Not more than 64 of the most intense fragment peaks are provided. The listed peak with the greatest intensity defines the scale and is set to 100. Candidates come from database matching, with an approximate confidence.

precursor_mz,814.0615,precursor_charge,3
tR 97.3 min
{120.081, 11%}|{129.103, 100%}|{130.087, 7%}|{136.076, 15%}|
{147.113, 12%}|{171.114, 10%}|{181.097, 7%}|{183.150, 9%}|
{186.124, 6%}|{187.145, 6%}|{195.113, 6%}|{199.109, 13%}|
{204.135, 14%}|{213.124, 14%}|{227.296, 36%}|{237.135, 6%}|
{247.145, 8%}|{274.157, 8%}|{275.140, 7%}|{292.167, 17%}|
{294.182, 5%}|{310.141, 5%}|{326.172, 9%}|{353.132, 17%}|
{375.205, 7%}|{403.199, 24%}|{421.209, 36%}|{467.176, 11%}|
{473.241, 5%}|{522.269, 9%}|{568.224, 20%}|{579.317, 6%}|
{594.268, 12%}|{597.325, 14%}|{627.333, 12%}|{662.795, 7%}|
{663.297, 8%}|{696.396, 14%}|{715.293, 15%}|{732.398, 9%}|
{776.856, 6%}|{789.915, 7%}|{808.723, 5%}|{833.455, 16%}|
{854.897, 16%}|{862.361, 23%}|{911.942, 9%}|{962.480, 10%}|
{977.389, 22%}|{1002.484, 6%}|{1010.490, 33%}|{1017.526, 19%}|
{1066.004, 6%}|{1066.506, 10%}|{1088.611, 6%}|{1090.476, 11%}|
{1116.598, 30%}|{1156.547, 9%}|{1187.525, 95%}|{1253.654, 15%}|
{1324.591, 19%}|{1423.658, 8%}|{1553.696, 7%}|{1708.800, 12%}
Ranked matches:
  KYEPTIGVEVHPLDFFTNC[+45.9877]GK, probability 99%
Calculated mass: 2439.1603 Da; Error: +1.0 ppm; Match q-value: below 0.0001; Neutral mass: 2439.163 Da
Annotated peaks: Imm-F (120.081); y1-H2O (129.103); y1-NH3 (130.087); Imm-Y (136.076); y1 (147.113); int IG (171.114); int PT-H2O (181.097); y2-H2O (186.124); int PT (199.109); y2 (204.135); int VH (237.135); b2-H2O (274.157); b2-NH3 (275.140); b2 (292.167); int PLD (326.172); y3 (353.132); b3-H2O (403.199); b3 (421.209); y4 (467.176); int PLDF (473.241); y5 (568.224); y10++ (594.268); int PTIGVE (597.325); b11++ (627.333); y11++ (662.795); y11++ iso1 (663.297); y6 (715.293); b6 (732.398); y13++ (776.856); b14++ (789.915); y15++ (854.897); y7 (862.361); y8 (977.389); y18++ (1010.490); b9 (1017.526); y19-H2O++ (1066.004); y19-NH3++ (1066.506); y9 (1090.476); b10 (1116.598); y20++ (1156.547); y10 (1187.525); b11 (1253.654); y11 (1324.591); y12 (1423.658); y15 (1708.800)

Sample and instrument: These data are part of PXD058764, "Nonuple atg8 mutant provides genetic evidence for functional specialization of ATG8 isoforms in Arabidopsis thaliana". Species sampled: Arabidopsis thaliana. Recorded for this sample: strain: Col-0; material: seedlings, 7-day-old; extract: streptavidin pull-down of biotinylated proteins, on-bead trypsin digest. The enzyme used for digestion was trypsin. Spectra were acquired by HCD fragmentation; the instrument was Orbitrap Exploris 480.